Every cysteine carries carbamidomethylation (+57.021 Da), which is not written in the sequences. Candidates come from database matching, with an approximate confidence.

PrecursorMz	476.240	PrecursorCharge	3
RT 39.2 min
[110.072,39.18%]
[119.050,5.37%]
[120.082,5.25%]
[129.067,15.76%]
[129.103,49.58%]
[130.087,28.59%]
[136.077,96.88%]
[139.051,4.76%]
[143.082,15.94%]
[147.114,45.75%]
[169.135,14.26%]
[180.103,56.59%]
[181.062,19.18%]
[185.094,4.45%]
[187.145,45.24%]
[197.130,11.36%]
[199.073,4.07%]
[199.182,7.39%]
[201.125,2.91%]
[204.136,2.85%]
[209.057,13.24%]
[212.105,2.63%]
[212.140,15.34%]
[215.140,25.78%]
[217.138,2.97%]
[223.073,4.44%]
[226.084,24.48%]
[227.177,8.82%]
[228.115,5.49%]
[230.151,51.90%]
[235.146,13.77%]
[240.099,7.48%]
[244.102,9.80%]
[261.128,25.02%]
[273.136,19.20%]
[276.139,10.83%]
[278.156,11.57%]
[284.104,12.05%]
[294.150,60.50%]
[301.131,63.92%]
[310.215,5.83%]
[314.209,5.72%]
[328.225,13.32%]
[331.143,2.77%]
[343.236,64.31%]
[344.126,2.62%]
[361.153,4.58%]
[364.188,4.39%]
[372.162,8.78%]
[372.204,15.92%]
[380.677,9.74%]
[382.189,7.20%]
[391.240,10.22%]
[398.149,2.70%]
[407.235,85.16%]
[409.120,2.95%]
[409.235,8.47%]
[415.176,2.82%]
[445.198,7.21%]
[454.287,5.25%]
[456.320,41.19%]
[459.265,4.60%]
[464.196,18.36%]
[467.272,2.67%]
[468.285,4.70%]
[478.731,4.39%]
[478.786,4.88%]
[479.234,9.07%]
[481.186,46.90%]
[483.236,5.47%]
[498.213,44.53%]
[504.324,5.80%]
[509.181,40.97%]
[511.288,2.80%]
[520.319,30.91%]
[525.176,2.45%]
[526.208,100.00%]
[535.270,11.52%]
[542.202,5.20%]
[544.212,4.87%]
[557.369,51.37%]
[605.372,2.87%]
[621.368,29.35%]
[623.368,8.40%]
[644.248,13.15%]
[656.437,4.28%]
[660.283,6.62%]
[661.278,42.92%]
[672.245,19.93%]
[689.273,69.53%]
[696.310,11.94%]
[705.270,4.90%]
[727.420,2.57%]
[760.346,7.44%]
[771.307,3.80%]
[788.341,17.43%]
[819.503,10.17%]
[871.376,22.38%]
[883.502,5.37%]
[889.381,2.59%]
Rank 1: ENYHYVTILM[Oxidation]K
Chance of being right: 0.99
Formula: C65H99N15O19S | Monoisotopic mass: 1425.6962 Da | Share of listed intensity explained: 52%
Identified fragments:
  110.07 immonium H
  129.10 y1-18
  130.09 y1-17
  136.08 immonium Y
  147.11 y1
  226.08 b2-18
  230.15 y2-64
  276.14 y2-18
  294.15 y2
  310.22 int TIL-18
  314.21 int VTI
  328.23 int TIL
  343.24 y3-64
  364.19 int YVT
  407.24 y3
  415.18 int NYH
  445.20 b7-18^2+
  456.32 y4-64
  464.20 int YHY
  520.32 y4
  526.21 b4-18
  557.37 y5-64
  621.37 y5
  656.44 y6-64
  689.27 b5-18
  788.34 b6-18
  819.50 y7-64
  883.50 y7
  889.38 b7-18

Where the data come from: Species of origin: Homo sapiens. The protein sample was treated with trypsin for digestion. For these spectra the fragmentation method was HCD.